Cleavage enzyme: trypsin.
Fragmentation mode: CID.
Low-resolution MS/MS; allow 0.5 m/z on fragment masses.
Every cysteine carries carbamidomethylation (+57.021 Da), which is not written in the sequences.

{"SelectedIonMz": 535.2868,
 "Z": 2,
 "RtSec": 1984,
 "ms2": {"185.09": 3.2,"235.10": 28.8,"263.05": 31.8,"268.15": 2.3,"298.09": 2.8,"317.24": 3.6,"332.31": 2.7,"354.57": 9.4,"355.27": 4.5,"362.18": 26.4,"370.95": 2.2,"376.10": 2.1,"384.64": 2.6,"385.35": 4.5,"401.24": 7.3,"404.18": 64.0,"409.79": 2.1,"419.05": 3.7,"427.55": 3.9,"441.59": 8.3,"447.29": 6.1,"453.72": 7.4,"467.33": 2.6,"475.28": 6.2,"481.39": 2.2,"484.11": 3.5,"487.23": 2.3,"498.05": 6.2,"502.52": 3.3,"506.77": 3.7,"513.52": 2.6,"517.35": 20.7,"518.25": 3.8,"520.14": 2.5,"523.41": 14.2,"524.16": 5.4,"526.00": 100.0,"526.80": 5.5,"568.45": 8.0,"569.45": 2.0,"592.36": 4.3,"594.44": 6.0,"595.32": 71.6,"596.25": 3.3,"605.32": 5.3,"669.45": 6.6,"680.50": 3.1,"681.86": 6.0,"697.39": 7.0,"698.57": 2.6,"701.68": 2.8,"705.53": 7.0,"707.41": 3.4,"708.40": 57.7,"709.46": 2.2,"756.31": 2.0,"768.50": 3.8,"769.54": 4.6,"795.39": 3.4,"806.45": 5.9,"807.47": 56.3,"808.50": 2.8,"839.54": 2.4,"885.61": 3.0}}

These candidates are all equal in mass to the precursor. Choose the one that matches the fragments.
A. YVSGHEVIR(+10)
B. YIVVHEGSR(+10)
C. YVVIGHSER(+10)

Best fit: C
Per candidate, the matched b and y ions number 9 for A, 8 for B and 15 for C.

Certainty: 99%
Peak identities: precursor-H2O++ 526.00 | y5 595.32 | y7++ 404.18 | y6 708.40 | y7 807.47 | b2 263.05 | a2 235.10 | b3 362.18 | y6++ 354.57 | y3 401.24 | b6 669.45 | b4 475.28 | a4 447.29 | y5 M+1 596.25 | y1 185.09 | b8 885.61 | y7 M+1 808.50 | y6 M+1 709.46